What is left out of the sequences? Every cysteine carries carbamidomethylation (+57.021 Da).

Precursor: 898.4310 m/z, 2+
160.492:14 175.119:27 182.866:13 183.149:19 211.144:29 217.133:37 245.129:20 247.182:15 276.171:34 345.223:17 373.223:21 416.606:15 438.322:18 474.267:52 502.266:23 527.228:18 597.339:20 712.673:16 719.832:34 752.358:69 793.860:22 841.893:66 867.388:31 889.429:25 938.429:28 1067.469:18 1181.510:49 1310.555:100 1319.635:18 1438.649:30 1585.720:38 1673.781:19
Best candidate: IPFKENEAN(+0.98)YDEGLR
Estimated probability: 99%
Also possible: none found
Theoretical neutral mass: 1794.8424 Da
Error: +2.8 ppm
Bonds covered: 12 of 14
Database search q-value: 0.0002
Source protein: Uncharacterized protein (Fjoh_0601, A5FMD1)
Location: 672-686
Measured neutral mass: 1794.847 Da
Stretches of unproven order: Y10-D11, G13-L14
Fragment assignments: 1310.56: y11, 752.36: y6, 841.89: y14++, 474.27: y4, 1181.51: y10, 1585.72: y13, 217.13: internal-PF-CO, 719.83: y12++, 276.17: internal-FK, 867.39: y7, 1438.65: y12, 211.14: b2, 938.43: y8, 175.12: y1, 889.43: p-H2O++, 502.27: internal-PFKE, 373.22: internal-PFK, 597.34: b5-H2O, 245.13: internal-PF, 183.15: a2, 1067.47: y9, 345.22: y3

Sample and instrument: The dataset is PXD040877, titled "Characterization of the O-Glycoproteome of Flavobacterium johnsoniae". Source species: Flavobacterium johnsoniae UW101. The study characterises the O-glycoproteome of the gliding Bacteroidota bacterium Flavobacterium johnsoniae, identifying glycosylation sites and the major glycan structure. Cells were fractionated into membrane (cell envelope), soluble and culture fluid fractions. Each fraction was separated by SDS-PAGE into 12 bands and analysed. Sample conditions: strain: UW101; extract: SDS-PAGE gel bands, trypsin digest. Protease used: trypsin. Instrument for these spectra: Orbitrap Fusion Lumos.